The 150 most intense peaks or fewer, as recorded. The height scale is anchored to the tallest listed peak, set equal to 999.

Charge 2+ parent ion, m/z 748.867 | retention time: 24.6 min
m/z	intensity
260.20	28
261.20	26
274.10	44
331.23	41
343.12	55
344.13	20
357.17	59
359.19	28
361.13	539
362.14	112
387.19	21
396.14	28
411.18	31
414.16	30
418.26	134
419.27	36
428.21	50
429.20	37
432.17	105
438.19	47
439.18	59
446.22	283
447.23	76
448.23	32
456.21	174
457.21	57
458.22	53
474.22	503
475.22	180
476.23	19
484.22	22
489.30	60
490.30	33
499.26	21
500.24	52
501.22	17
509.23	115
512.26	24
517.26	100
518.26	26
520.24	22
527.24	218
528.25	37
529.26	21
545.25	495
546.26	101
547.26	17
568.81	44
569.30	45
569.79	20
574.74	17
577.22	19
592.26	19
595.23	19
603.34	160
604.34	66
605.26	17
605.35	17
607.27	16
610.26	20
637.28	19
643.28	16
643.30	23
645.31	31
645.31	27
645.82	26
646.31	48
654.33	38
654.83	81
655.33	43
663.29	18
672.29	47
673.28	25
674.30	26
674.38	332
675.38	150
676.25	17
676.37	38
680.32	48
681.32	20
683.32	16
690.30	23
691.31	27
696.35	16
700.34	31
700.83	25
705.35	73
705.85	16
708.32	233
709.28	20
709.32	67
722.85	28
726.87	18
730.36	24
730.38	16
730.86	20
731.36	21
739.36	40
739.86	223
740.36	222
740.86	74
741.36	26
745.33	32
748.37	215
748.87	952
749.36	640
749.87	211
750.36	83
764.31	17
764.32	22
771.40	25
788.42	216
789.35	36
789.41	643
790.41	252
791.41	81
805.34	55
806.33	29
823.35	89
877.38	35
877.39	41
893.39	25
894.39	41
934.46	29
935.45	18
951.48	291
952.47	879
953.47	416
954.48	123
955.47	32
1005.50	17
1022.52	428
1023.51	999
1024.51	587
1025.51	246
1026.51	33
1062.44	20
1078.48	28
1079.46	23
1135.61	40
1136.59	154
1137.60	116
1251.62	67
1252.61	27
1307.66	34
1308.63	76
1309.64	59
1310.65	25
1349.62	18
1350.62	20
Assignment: STGDIAYN[+0.9840]ANASAIK
Confidence: 0.99
PTMs: deamidation on N8 | Formula: C63H101N17O25 | Theoretical neutral mass: 1495.7155 Da | Explained intensity: 80% | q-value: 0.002 | From protein: Major tail protein (19, Q9B0A2) | Protein positions: 219-233 | Organism: Mycobacterium phage | Residues whose order the peaks leave open: none
Annotation: 260.20: y2, 274.10: internal TGD, 331.23: y3, 343.12: b4-H2O, 344.13: b4-H2O isotope, 357.17: internal GDIA, 361.13: b4, 362.14: b4 isotope, 387.19: internal TGDI, 418.26: y4, 419.27: y4 isotope, 446.22: a5, 447.23: a5 isotope, 448.23: a5 2nd isotope, 456.21: b5-H2O, 457.21: b5-H2O isotope, 474.22: b5, 475.22: b5 isotope, 476.23: b5 2nd isotope, 489.30: y5, 490.30: y5 isotope, 512.26: y10++, 517.26: a6, 518.26: a6 isotope, 527.24: b6-H2O, 528.25: b6-H2O isotope, 545.25: b6, 546.26: b6 isotope, 547.26: b6 2nd isotope, 603.34: y6, 604.34: y6 isotope, 605.35: y6 2nd isotope, 646.31: y13-NH3++, 654.83: y13++, 655.33: y13++ isotope, 674.38: y7, 675.38: y7 isotope, 680.32: a7, 681.32: a7 isotope, 690.30: b7-H2O, 696.35: y14-H2O++, 705.35: y14++, 705.85: y14++ isotope, 708.32: b7, 709.32: b7 isotope, 739.86: precursor-H2O++, 740.36: precursor-H2O++ isotope, 740.86: precursor-H2O++ 2nd isotope, 741.36: precursor-H2O++ 3rd isotope, 748.87: precursor++, 749.36: precursor++ isotope, 749.87: precursor++ 2nd isotope, 750.36: precursor++ 3rd isotope, 771.40: y8-H2O, 789.41: y8, 790.41: y8 isotope, 791.41: y8 2nd isotope, 805.34: b8-H2O, 806.33: b8-H2O isotope, 823.35: b8, 894.39: b9, 934.46: y9-H2O, 935.45: y9-NH3, 952.47: y9, 953.47: y9 isotope, 954.48: y9 2nd isotope, 1005.50: y10-H2O, 1023.51: y10, 1024.51: y10 isotope, 1025.51: y10 2nd isotope, 1026.51: y10 3rd isotope, 1062.44: b11-NH3, 1079.46: b11, 1136.59: y11, 1137.60: y11 isotope, 1251.62: y12, 1252.61: y12 isotope, 1308.63: y13, 1309.64: y13 isotope, 1310.65: y13 2nd isotope, 1350.62: b14

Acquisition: Species sampled: Mycobacterium phage Bxb1. Experimental condition: material: purified phage particles; extract: SDS lysate, S-trap tryptic digest. Proteolysis was carried out with trypsin. Acquisition was done on timsTOF Pro 2.